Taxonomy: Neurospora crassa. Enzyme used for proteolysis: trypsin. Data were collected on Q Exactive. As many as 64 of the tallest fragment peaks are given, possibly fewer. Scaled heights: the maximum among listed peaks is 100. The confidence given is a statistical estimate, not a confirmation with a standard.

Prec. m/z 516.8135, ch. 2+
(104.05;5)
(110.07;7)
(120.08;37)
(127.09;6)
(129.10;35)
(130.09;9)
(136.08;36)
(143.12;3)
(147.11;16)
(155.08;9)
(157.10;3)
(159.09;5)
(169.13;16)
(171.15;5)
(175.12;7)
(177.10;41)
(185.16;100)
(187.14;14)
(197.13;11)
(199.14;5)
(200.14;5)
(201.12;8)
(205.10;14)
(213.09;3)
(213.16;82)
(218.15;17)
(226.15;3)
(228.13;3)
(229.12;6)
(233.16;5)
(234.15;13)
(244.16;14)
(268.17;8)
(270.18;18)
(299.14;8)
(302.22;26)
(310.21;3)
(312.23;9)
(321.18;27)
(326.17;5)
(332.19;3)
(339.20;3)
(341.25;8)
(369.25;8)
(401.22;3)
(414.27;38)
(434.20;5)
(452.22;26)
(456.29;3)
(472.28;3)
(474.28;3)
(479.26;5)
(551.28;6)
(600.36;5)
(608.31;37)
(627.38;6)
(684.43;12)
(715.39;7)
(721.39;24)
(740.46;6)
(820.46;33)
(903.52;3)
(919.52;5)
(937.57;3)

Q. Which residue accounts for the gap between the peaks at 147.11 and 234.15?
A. Subtraction gives 87.04, which matches the residue mass of serine (S) (87.03).

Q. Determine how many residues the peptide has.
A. 10 residues in total.

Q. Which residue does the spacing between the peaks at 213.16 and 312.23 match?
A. The distance between the peaks is 99.07, which fits the residue mass of valine (V), 99.07.

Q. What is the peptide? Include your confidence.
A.
* IVVLGVMSSK (highly likely, 90%)

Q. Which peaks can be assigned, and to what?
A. 104.05 (imm. M), 129.10 (y1-H2O), 130.09 (y1-NH3), 147.11 (y1), 157.10 (GV internal), 171.15 (VV-CO internal), 185.16 (a2), 199.14 (VV internal), 213.16 (b2), 234.15 (y2), 270.18 (VLG internal), 312.23 (b3), 321.18 (y3), 369.25 (VVLG internal), 401.22 (LGVM internal), 434.20 (y4-H2O), 452.22 (y4), 551.28 (y5), 608.31 (y6), 721.39 (y7), 820.46 (y8)